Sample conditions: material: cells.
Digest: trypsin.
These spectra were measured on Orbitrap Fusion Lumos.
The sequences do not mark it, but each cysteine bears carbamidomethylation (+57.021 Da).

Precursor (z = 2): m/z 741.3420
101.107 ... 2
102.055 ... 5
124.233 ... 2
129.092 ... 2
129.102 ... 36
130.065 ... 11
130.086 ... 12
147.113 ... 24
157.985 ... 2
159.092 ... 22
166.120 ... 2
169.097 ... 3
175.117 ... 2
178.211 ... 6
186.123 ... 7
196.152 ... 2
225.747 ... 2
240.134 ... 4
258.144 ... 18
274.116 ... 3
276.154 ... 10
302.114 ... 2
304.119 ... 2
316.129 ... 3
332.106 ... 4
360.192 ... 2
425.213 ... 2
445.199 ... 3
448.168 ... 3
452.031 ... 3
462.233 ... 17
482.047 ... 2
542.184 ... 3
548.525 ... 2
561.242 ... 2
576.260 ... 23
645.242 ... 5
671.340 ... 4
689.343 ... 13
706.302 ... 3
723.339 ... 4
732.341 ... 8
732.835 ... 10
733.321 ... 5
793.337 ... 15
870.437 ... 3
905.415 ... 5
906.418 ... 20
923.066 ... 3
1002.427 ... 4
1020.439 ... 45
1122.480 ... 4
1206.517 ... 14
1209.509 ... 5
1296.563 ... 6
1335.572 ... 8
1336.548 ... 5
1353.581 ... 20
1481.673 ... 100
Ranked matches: {"KGSSTDISEDWEK": "99%"}
Modifications: none | Calculated monoisotopic mass: 1480.6682 Da | Measured neutral mass: 1480.669 Da | Residues the ladder does not order: T5-D6
Labelled peaks:
precursor 1481.67
b10 1020.44
y1-H2O 129.10
y1 147.11
b6 576.26
imm(W) 159.09
y12 1353.58
y7 906.42
y2-H2O 258.14
y3 462.23
y6 793.34
b11 1206.52
b7 689.34
y1-NH3 130.09
y2 276.15
precursor-NH3++ 732.84
precursor-H2O++ 732.34
b12 1335.57
b2 186.12
y11 1296.56
y10 1209.51
b9 905.42
imm(E) 102.06
y12-NH3 1336.55
internal-SED 332.11
y9 1122.48
b10-H2O 1002.43
b7-H2O 671.34
y5 706.30
internal-WE 316.13
b2-NH3 169.10
internal-DW-CO 274.12
y7-NH3++ 445.20
b4 360.19
a1 101.11
internal-DW 302.11